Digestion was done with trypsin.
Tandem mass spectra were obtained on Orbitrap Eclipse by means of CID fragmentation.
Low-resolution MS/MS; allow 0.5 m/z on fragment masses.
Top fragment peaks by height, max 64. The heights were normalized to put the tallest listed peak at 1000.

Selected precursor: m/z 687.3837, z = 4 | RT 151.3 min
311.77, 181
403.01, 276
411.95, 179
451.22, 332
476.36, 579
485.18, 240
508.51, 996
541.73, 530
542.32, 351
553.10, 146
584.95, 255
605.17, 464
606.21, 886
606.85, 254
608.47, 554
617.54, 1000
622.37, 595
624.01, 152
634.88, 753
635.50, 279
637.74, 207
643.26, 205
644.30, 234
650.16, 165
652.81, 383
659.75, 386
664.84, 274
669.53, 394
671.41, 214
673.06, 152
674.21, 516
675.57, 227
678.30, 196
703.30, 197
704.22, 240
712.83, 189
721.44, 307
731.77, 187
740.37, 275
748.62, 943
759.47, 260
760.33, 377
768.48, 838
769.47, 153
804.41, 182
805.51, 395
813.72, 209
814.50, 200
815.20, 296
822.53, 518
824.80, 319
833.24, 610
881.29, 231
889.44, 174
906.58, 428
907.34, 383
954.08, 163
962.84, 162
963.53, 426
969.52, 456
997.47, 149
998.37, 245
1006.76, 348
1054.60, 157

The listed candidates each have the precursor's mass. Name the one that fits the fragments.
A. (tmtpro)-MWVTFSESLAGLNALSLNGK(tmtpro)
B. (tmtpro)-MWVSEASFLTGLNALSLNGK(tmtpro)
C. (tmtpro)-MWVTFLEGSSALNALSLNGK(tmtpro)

(tmtpro)-MWVTFLEGSSALNALSLNGK(tmtpro), listed as C. Matched b and y ions per candidate: 12 for A, 9 for B and 16 for C.

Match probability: 0.99
Peak annotations: y3 2+ or b2 2+ 311.77, y5 2+ or b4 2+ 411.95, y1 451.22, y2 508.51, y9 2+ 617.54, y3 or b2 622.37, y10 2+ 652.81, b3 721.44, b11-H2O 2+ 748.62, y13-H2O 2+ 759.47, y13 2+ 768.48, y5 822.53, y14 2+ 833.24, y15 2+ 889.44, b14 2+ 906.58, b15-H2O 2+ or y16-H2O 2+ 954.08, b5 969.52, b16 2+ or y7 1006.76